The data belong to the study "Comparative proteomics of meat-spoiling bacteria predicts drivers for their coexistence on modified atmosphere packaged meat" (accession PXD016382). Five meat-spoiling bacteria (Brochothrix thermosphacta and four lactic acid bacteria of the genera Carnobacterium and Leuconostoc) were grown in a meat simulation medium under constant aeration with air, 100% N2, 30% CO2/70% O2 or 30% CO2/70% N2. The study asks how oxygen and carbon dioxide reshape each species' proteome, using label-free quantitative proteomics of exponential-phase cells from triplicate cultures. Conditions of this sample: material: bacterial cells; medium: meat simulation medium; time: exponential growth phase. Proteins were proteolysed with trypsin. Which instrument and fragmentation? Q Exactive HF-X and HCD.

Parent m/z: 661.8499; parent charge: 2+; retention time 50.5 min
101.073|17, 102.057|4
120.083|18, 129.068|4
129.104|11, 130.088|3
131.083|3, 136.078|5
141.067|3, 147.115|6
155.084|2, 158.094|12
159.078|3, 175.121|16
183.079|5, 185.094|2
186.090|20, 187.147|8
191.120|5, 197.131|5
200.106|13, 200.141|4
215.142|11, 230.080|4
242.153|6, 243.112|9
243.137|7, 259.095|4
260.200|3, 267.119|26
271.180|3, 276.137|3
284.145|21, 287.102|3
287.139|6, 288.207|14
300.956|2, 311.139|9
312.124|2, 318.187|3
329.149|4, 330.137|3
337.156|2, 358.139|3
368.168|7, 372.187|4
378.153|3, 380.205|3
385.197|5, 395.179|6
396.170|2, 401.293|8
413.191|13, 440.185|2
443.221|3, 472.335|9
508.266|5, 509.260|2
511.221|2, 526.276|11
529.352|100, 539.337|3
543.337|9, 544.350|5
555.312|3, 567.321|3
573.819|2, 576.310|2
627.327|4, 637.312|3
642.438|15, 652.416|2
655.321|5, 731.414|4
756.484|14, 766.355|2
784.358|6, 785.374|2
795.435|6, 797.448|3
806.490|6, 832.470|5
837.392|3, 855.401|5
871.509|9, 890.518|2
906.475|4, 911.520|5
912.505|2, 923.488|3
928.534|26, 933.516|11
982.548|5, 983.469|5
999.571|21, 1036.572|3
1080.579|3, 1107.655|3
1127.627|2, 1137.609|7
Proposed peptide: NAGFTTSTPWLK, high, 90%
Modified residues: none
Chemical formula: C61H91N15O18
Monoisotopic mass: 1321.6667 Da
Precursor mass error: +14.0 ppm
Share of listed intensity explained: 17%
Bonds covered: 8 of 11
Neutral mass: 1321.685 Da
Annotated peaks:
120.083  imm F
129.104  y1-H2O
130.088  y1-NH3
147.115  y1
158.094  a2
186.090  b2
243.112  b3
260.200  y2
543.337  y4
731.414  y6
832.470  y7
933.516  y8
1080.579  y9
1137.609  y10